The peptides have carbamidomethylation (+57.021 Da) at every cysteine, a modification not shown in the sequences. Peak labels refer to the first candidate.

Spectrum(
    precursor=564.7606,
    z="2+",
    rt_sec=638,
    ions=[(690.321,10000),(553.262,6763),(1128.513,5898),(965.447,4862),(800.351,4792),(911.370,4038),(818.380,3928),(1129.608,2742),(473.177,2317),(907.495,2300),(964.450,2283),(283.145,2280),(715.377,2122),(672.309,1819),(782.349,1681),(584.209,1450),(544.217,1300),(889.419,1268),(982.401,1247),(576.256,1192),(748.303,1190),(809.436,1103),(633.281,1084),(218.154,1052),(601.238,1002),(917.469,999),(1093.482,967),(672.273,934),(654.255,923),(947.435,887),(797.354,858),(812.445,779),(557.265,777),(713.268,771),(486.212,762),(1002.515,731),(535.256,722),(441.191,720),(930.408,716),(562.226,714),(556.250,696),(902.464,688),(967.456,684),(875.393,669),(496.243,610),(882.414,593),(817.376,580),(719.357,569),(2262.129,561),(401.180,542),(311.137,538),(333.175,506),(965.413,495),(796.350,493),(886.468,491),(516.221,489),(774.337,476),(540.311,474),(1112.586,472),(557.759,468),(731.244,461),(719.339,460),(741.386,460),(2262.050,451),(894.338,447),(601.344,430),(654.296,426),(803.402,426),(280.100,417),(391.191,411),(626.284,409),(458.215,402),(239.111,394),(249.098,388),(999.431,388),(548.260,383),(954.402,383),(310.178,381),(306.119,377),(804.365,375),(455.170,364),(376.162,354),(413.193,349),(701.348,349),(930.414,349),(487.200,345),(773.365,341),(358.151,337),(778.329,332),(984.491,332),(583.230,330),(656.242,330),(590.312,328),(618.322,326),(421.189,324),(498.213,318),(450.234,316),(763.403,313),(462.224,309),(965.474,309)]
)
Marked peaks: 218.154 [y2], 283.145 [a2], 311.137 [b2], 333.175 [y3], 358.151 [internal-HGY], 401.180 [y7-NH3²⁺], 413.193 [internal-FQH], 421.189 [b3-H2O], 473.177 [internal-HGYD], 486.212 [internal-QHGY], 496.243 [y4], 535.256 [y5-H2O], 548.260 [a4], 553.262 [y5], 556.250 [prec-NH3²⁺], 576.256 [b4], 633.281 [b5], 672.309 [y6-H2O], 690.321 [y6], 778.329 [b6-H2O], 796.350 [b6], 818.380 [y7], 894.338 [b7-NH3], 911.370 [b7], 947.435 [y8-H2O], 965.447 [y8], 982.401 [b8], 1128.513 [prec]
Possible sequences:
1. YFQHGYDAK (confidence 99%)
Modified residues: none
Elemental formula: C53H69N13O15
Calculated mass: 1127.5036 Da
Explained intensity: 50%
Bonds covered: 8 of 8
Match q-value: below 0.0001
Measured neutral mass: 1127.507 Da
Order taken from the database: none

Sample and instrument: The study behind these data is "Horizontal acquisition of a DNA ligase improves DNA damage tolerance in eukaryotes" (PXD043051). The sample derives from Adineta vaga. Proteins were subjected to digestion with trypsin. MS/MS acquired on timsTOF Pro.